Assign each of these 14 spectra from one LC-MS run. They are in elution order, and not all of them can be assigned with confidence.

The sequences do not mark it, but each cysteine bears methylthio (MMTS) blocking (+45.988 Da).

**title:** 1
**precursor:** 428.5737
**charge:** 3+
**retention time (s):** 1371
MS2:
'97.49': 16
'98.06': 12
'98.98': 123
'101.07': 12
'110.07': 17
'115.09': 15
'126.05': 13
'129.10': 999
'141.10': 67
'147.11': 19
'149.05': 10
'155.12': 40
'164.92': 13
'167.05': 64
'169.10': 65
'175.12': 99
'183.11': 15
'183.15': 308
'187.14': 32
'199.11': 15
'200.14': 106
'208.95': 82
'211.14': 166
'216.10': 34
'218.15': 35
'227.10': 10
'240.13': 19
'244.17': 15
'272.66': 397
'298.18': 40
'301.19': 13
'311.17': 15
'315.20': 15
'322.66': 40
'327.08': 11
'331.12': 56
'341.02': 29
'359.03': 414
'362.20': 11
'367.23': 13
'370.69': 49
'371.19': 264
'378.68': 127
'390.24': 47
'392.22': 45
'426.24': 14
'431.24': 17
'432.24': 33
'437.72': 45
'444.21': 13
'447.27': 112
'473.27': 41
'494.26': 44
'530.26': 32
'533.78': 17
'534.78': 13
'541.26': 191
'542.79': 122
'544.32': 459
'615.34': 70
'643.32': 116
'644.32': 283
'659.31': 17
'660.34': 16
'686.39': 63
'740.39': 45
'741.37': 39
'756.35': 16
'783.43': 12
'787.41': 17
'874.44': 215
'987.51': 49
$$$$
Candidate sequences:
1) AKPLSQDPGSKR | 0.99
Share of listed intensity explained: 35%
Source protein: tRNA (guanine-N(7)-)-methyltransferase (TRM8, Q12009)
Peak identities:
101.07 immonium Q
175.12 y1
183.11 b2-NH3
200.14 b2
272.66 y5^2
298.18 internal-PLS
331.12 internal-SQD
362.20 y10^3
390.24 y3
426.24 internal-PLSQ
437.72 y8^2
444.21 internal-LSQD
447.27 y4
494.26 y9^2
533.78 y10-H2O^2
541.26 internal-PLSQD
542.79 y10^2
544.32 y5
740.39 b7
787.41 y7
874.44 y8
987.51 y9

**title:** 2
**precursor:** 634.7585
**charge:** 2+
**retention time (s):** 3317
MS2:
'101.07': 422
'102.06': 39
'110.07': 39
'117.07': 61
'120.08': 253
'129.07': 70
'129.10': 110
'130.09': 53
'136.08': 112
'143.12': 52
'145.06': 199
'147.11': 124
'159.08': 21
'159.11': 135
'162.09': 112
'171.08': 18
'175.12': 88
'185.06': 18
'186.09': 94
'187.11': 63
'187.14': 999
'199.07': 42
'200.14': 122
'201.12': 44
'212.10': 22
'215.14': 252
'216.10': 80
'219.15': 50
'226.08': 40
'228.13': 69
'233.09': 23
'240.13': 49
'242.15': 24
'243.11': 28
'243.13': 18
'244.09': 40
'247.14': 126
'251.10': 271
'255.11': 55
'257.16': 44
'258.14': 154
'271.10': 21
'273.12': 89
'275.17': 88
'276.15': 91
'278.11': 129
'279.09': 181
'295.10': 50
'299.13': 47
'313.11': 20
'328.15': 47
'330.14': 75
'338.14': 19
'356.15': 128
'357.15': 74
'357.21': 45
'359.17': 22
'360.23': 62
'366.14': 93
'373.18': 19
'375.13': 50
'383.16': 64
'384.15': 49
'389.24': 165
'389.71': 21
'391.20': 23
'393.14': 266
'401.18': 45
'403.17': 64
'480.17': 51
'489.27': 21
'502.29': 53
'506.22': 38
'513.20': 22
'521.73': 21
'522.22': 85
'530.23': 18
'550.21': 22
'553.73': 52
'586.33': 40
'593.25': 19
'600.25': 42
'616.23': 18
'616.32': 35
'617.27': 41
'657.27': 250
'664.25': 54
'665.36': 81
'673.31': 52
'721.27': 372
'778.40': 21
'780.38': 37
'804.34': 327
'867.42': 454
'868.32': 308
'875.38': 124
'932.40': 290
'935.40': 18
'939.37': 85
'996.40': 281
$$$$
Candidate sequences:
1) TGNAMDTSNSDR | 0.55
2) something unlisted | 0.45
Peak identities:
159.08 b2
175.12 y1
255.11 b3-H2O
273.12 b3
359.17 y3-H2O
996.40 y9

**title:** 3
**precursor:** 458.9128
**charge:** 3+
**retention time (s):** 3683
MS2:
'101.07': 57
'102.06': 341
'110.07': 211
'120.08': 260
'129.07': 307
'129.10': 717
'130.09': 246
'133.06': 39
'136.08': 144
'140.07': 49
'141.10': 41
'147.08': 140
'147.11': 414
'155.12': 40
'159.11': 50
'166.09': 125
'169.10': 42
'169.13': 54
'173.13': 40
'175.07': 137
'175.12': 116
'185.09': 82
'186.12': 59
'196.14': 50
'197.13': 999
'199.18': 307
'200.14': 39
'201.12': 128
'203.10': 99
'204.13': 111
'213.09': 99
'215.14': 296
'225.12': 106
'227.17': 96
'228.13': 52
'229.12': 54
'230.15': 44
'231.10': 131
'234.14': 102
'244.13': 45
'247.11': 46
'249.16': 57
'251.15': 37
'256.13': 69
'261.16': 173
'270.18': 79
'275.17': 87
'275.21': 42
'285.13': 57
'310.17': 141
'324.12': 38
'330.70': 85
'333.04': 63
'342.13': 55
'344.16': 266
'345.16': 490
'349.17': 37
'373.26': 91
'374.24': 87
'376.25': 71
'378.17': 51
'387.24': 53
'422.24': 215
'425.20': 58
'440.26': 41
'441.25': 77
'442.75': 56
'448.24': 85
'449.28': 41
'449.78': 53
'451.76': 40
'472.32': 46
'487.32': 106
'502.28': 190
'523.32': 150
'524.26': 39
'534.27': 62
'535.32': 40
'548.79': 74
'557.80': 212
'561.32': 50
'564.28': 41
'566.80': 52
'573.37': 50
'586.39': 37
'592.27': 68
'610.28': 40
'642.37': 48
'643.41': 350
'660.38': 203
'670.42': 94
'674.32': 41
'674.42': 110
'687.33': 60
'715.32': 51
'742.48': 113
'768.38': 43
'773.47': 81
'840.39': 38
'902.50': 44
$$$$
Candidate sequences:
1) EIETEIHFTKK | 0.99
Share of listed intensity explained: 33%
Source protein: Prolyl 3,4-dihydroxylase TPA1 (TPA1, P40032)
Peak identities:
102.06 a1
110.07 immonium H
120.08 immonium F
129.10 y1-H2O
130.09 y1-NH3
147.11 y1
215.14 a2
225.12 b2-H2O
275.21 y2
330.70 y5^2
376.25 y3
387.24 y6^2
442.75 y7-H2O^2
451.76 y7^2
502.28 y8^2
523.32 y4
557.80 y9-H2O^2
566.80 y9^2
642.37 y5-H2O
660.38 y5
773.47 y6
902.50 y7

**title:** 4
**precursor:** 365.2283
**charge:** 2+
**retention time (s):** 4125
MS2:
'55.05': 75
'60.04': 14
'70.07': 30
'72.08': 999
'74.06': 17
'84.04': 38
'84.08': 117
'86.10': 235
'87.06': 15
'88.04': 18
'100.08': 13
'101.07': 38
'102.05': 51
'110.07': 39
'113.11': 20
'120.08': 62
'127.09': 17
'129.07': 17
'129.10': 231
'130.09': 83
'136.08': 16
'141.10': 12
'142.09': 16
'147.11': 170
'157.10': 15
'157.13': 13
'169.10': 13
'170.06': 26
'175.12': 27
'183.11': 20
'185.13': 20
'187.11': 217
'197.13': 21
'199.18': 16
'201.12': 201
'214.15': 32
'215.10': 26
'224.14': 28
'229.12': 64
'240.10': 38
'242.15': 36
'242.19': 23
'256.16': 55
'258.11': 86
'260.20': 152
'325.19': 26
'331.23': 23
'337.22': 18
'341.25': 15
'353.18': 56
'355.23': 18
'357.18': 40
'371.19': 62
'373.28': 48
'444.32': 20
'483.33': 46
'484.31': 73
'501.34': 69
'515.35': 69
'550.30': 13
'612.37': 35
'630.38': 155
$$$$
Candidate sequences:
1) DVALAIK | 0.90
2) VDALAIK | 0.05
Share of listed intensity explained: 58%
Source protein: Alpha-1,3/1,6-mannosyltransferase ALG2 (ALG2, P43636)
Peak identities for the leading candidate:
72.08 immonium V
84.08 immonium K-NH3
86.10 immonium L/I
88.04 a1
129.10 y1-H2O
130.09 y1-NH3
147.11 y1
157.13 internal-AL-CO
185.13 internal-AL
187.11 a2
215.10 b2
242.19 y2-H2O
256.16 internal-ALA
260.20 y2
331.23 y3
355.23 internal-VALA
444.32 y4
515.35 y5

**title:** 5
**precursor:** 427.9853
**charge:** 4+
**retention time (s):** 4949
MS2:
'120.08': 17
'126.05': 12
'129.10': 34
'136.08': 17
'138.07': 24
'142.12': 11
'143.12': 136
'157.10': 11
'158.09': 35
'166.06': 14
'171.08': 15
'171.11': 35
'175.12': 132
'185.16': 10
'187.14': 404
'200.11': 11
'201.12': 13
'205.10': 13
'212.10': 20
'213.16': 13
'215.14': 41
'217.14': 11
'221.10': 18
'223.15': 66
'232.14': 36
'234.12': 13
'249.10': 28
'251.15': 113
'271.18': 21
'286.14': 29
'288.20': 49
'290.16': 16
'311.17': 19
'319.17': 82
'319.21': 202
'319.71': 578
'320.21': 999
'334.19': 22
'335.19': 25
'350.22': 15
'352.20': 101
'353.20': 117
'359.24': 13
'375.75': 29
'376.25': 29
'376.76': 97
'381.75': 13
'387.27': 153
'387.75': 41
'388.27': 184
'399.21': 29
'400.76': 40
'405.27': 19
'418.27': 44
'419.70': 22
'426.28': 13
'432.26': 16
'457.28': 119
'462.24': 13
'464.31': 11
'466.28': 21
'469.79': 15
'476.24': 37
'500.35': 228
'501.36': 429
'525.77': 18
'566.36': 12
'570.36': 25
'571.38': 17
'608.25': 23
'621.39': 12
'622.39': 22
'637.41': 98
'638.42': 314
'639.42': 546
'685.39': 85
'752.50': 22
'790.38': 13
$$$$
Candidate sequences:
1) TMKPDQHLVINISGR | 0.90
Share of listed intensity explained: 6%
Source protein: Tryptophan synthase (TRP5, P00931)
Peak identities:
158.09 y1-NH3
175.12 y1
205.10 a2
232.14 y2
319.17 y3
419.70 b7^2
432.26 y4
476.24 b8^2
525.77 b9^2

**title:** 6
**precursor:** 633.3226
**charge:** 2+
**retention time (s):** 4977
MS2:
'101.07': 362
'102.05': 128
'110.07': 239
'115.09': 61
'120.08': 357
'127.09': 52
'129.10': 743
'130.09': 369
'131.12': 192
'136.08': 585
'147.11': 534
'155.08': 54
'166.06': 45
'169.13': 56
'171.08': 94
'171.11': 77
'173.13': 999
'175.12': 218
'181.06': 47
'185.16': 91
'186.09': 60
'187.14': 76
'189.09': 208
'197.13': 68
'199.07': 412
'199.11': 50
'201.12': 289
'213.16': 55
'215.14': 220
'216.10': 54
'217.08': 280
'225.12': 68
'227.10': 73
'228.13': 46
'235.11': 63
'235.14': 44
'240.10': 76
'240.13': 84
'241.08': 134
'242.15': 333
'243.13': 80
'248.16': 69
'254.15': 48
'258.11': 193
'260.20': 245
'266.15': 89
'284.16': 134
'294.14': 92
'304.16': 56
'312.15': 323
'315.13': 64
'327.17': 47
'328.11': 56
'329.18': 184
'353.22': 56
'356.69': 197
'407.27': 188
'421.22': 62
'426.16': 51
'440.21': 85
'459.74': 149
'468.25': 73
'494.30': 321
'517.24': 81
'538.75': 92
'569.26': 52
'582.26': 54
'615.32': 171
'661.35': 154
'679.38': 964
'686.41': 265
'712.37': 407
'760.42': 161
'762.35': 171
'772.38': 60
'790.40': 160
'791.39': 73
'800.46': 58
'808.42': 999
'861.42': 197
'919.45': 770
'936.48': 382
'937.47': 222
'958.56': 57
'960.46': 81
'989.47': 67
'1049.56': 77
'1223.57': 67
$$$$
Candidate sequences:
1) ESLQEGQSFLK | 0.99
Share of listed intensity explained: 63%
Source protein: GTPase-activating protein GYP5 (GYP5, Q12344)
Peak identities:
101.07 immonium Q
102.05 a1
120.08 immonium F
129.10 y1-H2O
130.09 y1-NH3
147.11 y1
173.13 internal-SL-CO
186.09 internal-GQ
189.09 a2
199.07 b2-H2O
201.12 internal-SL
216.10 internal-QS
217.08 b2
235.11 internal-SF
240.10 internal-QE-H2O
242.15 internal-LQ
258.11 internal-QE
260.20 y2
312.15 b3-H2O
315.13 internal-QEG
329.18 internal-SLQ
407.27 y3
440.21 b4-H2O
459.74 y8-H2O^2
494.30 y4
569.26 b5-H2O
679.38 y6
790.40 y7-H2O
791.39 y7-NH3
808.42 y7
919.45 y8-NH3
936.48 y8
1049.56 y9

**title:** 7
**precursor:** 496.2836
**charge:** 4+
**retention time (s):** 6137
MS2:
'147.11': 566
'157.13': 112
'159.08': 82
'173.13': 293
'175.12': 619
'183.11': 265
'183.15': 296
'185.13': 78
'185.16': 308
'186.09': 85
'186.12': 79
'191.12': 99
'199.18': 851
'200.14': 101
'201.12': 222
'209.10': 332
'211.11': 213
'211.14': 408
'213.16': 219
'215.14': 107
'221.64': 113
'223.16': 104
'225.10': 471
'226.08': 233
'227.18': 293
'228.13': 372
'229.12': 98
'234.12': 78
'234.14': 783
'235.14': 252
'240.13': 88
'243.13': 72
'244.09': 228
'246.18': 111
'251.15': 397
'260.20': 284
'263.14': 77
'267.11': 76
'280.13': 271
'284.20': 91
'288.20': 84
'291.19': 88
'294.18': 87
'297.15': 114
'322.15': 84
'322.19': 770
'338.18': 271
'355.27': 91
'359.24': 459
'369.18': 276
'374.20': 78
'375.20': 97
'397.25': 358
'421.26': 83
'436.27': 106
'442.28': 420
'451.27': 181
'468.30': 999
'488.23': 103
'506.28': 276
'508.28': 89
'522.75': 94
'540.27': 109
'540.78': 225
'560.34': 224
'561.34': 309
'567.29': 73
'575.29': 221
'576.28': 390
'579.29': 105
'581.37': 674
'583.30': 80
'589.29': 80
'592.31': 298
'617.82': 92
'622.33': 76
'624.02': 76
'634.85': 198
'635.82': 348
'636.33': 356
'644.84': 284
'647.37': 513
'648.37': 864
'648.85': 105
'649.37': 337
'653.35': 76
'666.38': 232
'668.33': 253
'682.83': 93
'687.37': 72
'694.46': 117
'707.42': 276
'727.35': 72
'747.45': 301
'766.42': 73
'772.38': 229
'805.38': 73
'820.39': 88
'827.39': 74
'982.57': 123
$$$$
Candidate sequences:
1) ILSHLIGHEGSGSLLAHLK | 0.99
Share of listed intensity explained: 31%
Source protein: A-factor-processing enzyme (STE23, Q06010)
Peak identities:
147.11 y1
199.18 a2
227.18 b2
260.20 y2
284.20 internal-LIG
291.19 y5^2
322.19 internal-LAH
338.18 internal-LSH
397.25 y3
421.26 internal-HLIG
451.27 b4
468.30 y4
581.37 y5
592.31 b12-H2O^2
635.82 b13-H2O^2
636.33 b13-H2O^2 M+1
644.84 b13^2
653.35 y13^2
694.46 y6
766.42 y15^2
982.57 y10

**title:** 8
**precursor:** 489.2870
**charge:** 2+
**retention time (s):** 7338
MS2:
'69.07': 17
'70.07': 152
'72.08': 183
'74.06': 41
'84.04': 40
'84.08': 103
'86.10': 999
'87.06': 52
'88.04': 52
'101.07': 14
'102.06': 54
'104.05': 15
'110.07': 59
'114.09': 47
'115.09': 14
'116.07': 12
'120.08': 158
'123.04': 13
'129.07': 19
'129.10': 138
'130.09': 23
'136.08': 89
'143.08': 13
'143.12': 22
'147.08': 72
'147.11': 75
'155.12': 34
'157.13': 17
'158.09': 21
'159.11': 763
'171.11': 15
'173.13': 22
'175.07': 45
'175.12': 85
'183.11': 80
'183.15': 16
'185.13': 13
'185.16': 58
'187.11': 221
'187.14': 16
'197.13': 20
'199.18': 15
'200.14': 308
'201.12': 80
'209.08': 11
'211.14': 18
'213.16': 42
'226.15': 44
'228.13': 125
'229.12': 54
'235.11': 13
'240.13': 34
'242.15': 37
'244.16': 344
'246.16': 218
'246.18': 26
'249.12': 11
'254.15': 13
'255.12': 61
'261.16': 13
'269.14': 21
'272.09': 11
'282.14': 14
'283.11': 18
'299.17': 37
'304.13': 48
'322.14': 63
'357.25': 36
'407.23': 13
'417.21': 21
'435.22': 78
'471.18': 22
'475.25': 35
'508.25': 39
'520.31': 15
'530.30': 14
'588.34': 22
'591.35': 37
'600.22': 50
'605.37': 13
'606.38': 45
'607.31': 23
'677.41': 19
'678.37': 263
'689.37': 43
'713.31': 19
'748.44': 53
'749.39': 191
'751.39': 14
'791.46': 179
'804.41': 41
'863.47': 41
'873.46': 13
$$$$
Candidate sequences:
1) SVISSFLPK | 0.99
Share of listed intensity explained: 59%
Peak identities:
70.07 immonium P
72.08 immonium V
84.08 immonium K-NH3
86.10 immonium L/I
120.08 immonium F
129.10 y1-H2O
130.09 y1-NH3
147.08 internal-SS-CO
147.11 y1
159.11 a2
173.13 internal-IS-CO
175.07 internal-SS
183.11 internal-IS-H2O
183.15 internal-LP-CO
185.16 internal-VI-CO
187.11 b2
201.12 internal-IS
211.14 internal-LP
213.16 internal-VI
226.15 y2-H2O
235.11 internal-SF
244.16 y2
261.16 internal-FL
304.13 internal-SSF-H2O
322.14 internal-SSF
357.25 y3
435.22 internal-ISSF
591.35 y5
791.46 y7

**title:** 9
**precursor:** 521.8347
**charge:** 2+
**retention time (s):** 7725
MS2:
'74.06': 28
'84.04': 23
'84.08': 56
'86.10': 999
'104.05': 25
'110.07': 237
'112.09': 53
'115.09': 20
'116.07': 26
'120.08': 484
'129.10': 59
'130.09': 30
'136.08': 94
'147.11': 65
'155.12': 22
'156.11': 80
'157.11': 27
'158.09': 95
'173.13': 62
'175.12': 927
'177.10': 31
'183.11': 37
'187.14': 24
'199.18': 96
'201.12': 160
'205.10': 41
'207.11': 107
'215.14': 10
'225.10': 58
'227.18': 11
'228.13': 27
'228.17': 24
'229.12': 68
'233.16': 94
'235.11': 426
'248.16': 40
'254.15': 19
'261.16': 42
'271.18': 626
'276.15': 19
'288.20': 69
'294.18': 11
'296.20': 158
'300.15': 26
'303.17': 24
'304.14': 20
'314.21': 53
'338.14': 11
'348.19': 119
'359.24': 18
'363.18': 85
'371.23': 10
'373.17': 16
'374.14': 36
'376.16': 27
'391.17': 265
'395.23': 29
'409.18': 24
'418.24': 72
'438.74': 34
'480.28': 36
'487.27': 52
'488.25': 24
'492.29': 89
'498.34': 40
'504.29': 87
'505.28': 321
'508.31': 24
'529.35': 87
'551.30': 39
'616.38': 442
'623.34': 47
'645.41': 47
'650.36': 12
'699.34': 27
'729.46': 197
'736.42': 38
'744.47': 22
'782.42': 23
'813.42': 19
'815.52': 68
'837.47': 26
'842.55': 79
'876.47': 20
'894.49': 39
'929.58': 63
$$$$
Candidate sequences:
1) LSLISGIIAR | 0.98
Share of listed intensity explained: 41%
Source protein: DNA replication licensing factor MCM3 (MCM3, P24279)
Peak identities:
86.10 immonium L/I
112.09 immonium R-NH3
157.11 y1-H2O
158.09 y1-NH3
173.13 a2
175.12 y1
183.11 b2-H2O
201.12 b2
296.20 b3-H2O
314.21 b3
359.24 y3
371.23 internal-LISG
529.35 y5
616.38 y6
729.46 y7
842.55 y8
929.58 y9

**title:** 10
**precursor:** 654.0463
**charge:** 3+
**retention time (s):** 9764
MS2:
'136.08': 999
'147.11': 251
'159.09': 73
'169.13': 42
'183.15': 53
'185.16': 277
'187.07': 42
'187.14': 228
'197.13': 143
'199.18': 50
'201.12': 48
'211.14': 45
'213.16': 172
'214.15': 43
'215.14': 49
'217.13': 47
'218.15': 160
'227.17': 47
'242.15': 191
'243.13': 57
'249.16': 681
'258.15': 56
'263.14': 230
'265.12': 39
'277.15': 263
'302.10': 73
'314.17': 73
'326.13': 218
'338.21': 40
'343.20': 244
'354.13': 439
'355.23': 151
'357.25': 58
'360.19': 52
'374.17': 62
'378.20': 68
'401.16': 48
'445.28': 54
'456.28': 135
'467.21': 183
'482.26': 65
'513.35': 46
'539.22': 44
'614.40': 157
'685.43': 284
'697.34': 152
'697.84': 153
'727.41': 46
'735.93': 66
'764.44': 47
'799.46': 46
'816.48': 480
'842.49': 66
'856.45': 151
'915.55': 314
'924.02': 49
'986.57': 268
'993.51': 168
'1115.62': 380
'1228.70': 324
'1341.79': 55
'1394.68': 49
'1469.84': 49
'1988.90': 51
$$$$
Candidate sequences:
1) LYTIQLLEAVMATRPLK | 0.99
Share of listed intensity explained: 66%
Source protein: Intracellular protein transport protein USO1 (USO1, P25386)
Peak identities:
136.08 immonium Y
147.11 y1
183.15 internal-PL-CO
187.14 internal-TI-CO
197.13 internal-TI-H2O
199.18 internal-LL-CO
211.14 internal-PL
214.15 internal-IQ-CO
215.14 internal-TI
227.17 internal-LL
242.15 internal-IQ
243.13 internal-LE
249.16 a2
265.12 internal-YT
277.15 b2
314.17 internal-LEA
343.20 internal-TIQ
355.23 internal-IQL
357.25 y3
360.19 b3-H2O
378.20 b3
456.28 internal-TIQL
513.35 y4
614.40 y5
685.43 y6
799.46 y7-NH3
816.48 y7
842.49 y15^2
915.55 y8
924.02 y16^2
986.57 y9
1115.62 y10
1228.70 y11
1341.79 y12
1469.84 y13

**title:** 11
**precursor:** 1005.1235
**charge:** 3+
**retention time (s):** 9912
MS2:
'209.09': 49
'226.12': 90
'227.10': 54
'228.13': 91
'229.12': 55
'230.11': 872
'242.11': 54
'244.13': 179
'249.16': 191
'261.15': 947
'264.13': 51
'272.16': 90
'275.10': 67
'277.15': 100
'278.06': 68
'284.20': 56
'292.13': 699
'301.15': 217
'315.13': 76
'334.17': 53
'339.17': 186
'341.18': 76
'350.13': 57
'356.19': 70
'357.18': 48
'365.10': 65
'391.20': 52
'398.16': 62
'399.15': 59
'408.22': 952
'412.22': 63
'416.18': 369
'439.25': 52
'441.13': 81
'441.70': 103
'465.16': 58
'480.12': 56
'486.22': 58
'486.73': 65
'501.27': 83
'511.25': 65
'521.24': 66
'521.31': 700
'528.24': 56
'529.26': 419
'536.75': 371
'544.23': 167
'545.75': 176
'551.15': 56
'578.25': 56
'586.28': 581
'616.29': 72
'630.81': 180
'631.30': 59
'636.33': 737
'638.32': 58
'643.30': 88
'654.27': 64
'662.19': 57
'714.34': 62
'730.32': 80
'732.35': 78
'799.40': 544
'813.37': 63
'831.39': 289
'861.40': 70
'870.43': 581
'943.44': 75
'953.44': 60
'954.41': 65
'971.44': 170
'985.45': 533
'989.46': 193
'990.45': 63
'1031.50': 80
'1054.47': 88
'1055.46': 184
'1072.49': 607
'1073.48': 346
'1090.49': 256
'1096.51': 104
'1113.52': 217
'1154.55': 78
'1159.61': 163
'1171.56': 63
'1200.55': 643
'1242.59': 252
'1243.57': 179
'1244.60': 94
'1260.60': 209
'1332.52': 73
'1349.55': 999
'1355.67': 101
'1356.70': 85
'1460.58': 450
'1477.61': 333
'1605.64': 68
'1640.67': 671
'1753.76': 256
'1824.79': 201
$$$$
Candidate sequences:
1) TQADISNTSATVAIYQCSQDAYDLFNK | 0.99
Share of listed intensity explained: 77%
Source protein: Pleiotropic ABC efflux transporter of multiple drugs (PDR5, P33302)
Peak identities:
229.12 internal-DI
230.11 b2
244.13 y2-NH3
249.16 internal-IY-CO
261.15 y2
264.13 internal-YQ-CO
272.16 internal-ATV
277.15 internal-IY
278.06 internal-QC
284.20 internal-VAI
292.13 internal-YQ
301.15 b3
315.13 internal-QAD
350.13 internal-DAY
365.10 internal-QCS
391.20 y3-NH3
398.16 b4-H2O
399.15 b4-NH3
408.22 y3
416.18 b4
441.13 internal-YQC
465.16 internal-DAYD
480.12 internal-CSQD
501.27 a5
511.25 b5-H2O
521.31 y4
529.26 b5
616.29 b6
636.33 y5
799.40 y6
813.37 b8-H2O
831.39 b8
870.43 y7
971.44 b10-H2O
985.45 y8
989.46 b10
1072.49 b11-H2O
1073.48 b11-NH3
1090.49 b11
1113.52 y9
1171.56 b12-H2O
1200.55 y10
1242.59 b13-H2O
1243.57 b13-NH3
1260.60 b13
1332.52 y11-NH3
1349.55 y11
1355.67 b14-H2O
1460.58 y12-NH3
1477.61 y12
1640.67 y13
1753.76 y14
1824.79 y15

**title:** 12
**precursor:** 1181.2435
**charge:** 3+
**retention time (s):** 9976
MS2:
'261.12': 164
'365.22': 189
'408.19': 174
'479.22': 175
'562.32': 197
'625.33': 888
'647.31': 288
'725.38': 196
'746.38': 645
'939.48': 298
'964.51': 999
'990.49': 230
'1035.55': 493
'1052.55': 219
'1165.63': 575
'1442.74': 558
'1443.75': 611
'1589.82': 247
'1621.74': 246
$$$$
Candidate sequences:
1) FLDRDVPFSLNSDDPAYFGGYILDVYTQVSK | 0.90
Share of listed intensity explained: 65%
Source protein: Adenine deaminase (AAH1, P53909)
Peak identities:
562.32 y5
647.31 b5
725.38 y6
746.38 b6
939.48 y8
990.49 b8
1035.55 y9-NH3
1052.55 y9
1165.63 y10
1442.74 y13
1443.75 y13 M+1
1589.82 y14
1621.74 b14

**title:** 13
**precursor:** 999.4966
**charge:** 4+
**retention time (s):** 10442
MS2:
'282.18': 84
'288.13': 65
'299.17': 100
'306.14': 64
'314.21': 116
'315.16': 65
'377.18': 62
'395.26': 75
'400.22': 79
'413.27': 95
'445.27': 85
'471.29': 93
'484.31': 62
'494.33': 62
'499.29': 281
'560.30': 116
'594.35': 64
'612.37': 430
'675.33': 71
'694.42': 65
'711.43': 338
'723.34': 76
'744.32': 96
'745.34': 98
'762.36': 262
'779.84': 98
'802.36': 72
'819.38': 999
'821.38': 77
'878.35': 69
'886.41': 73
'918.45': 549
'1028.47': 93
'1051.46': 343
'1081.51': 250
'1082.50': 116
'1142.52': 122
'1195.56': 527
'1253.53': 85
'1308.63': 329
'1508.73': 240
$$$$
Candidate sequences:
1) VAQSLIVPTNTGNM(ox)YTASVYAAFASLLNYVGSDDLQGK | 0.90
Share of listed intensity explained: 73%
Source protein: Hydroxymethylglutaryl-CoA synthase (ERG13, P54839)
Peak identities:
299.17 b3
306.14 internal-YAA
314.21 internal-SLI
315.16 y3-NH3
377.18 internal-NYV
400.22 internal-AQSL
413.27 internal-SLIV
445.27 y4
499.29 b5
560.30 y5
594.35 b6-H2O
612.37 b6
675.33 y6
694.42 b7-NH3
711.43 b7
745.34 y7-NH3
762.36 y7
802.36 y8-NH3
819.38 y8
918.45 y9
1081.51 y10
1195.56 y11
1308.63 y12

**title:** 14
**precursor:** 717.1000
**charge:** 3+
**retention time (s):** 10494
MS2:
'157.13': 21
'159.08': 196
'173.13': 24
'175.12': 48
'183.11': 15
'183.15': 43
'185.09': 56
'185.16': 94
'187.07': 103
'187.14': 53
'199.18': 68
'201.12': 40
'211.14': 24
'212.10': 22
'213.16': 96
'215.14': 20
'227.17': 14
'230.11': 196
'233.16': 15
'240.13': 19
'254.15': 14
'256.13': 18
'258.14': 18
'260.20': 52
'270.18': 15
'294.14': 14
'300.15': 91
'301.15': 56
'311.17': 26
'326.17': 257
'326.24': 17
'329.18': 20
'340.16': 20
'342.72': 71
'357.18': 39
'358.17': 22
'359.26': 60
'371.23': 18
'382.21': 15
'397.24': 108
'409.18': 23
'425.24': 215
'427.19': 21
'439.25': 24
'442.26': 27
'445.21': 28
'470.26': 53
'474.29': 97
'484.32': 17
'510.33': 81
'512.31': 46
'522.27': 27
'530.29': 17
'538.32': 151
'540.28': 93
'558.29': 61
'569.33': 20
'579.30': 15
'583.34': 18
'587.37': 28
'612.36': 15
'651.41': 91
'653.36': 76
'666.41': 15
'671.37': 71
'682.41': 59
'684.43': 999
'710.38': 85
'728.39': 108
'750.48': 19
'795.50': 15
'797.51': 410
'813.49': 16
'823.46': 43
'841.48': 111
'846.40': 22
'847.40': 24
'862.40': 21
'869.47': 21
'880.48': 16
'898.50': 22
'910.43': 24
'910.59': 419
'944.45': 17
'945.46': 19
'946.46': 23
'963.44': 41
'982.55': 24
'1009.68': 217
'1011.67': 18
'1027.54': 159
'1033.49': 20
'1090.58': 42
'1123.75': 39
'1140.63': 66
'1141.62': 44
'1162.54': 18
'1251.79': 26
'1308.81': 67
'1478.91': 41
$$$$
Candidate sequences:
1) SAAAGSLIGIGEIVLLPLDVLK | 0.99
Share of listed intensity explained: 77%
Source protein: Mitochondrial GTP/GDP carrier protein 1 (GGC1, P38988)
Peak identities:
159.08 b2
173.13 internal-SL-CO
183.11 internal-SL-H2O
183.15 internal-LP-CO
185.16 internal-IV-CO
187.07 internal-GE
199.18 internal-LI-CO
201.12 internal-SL
211.14 internal-LP
212.10 b3-H2O
213.16 internal-IV
227.17 internal-LI
230.11 b3
240.13 internal-GSL-H2O
258.14 internal-GSL
260.20 y2
300.15 internal-IGE
301.15 b4
326.17 internal-PLD
326.24 internal-IVL
329.18 internal-AGSL
340.16 b5-H2O
342.72 y6^2
357.18 internal-GIGE
358.17 b5
359.26 y3
371.23 internal-GSLI
425.24 internal-PLDV
427.19 b6-H2O
439.25 internal-LPLD
445.21 b6
474.29 y4
530.29 a7
538.32 internal-PLDVL
540.28 b7-H2O
558.29 b7
587.37 y5
653.36 b8-H2O
666.41 y6-H2O
671.37 b8
684.43 y6
710.38 b9-H2O
728.39 b9
797.51 y7
813.49 a10
823.46 b10-H2O
841.48 b10
880.48 b11-H2O
898.50 b11
910.59 y8
1027.54 b12
1140.63 b13
1251.79 y11
1308.81 y12
1478.91 y14

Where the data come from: In terms of species, the sample is from Saccharomyces cerevisiae. The sample: material: whole cell lysate, affinity pulldown eluate; medium: YPD; time: mid-exponential phase. The sample was digested using trypsin. Note that the instrument was Q Exactive.